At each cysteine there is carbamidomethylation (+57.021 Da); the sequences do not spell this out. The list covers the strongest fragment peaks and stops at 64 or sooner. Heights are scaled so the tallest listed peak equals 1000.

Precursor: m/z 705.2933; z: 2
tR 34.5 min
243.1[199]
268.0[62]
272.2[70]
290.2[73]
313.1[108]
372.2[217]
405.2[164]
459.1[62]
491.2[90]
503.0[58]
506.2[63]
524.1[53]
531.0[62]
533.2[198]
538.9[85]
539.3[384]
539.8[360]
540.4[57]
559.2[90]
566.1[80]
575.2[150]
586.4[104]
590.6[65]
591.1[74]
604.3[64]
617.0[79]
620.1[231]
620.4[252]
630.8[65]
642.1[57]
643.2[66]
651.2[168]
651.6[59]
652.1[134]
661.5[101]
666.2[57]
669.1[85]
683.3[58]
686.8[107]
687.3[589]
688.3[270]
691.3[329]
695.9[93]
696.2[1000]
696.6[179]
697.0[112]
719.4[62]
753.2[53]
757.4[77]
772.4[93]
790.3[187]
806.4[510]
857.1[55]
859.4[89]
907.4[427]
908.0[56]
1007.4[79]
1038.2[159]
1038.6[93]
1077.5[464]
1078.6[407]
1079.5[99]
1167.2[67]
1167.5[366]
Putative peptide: IEEMTDASQDDR - 99%
Molecular formula: C54H88N16O26S
Theoretical neutral mass: 1408.5776 Da
Precursor mass error: -4.0 ppm
Intensity explained: 42%
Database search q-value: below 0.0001
Neutral mass: 1408.572 Da
Order taken from the database: I1-E2, D11-R12
Ions assigned:
243.1 b2
272.2 y2-H2O
290.2 y2
372.2 b3
405.2 y3
533.2 y4
586.4 b5-H2O
604.3 b5
620.4 y5
691.3 y6
696.2 prec-H2O^2
719.4 b6
772.4 b7-H2O
790.3 b7
806.4 y7
859.4 b8-H2O
907.4 y8
1167.5 y10

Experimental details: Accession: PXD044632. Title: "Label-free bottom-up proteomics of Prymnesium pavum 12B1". Biological source: Prymnesium parvum. Experimental condition: strain: 12B1; material: lyophilized cell pellet; extract: tryptic peptides (urea/SDS lysate). Proteins were digested with trypsin. Fragmentation by CID; spectra measured on Orbitrap Fusion. Fragment m/z values are accurate only to about 0.5.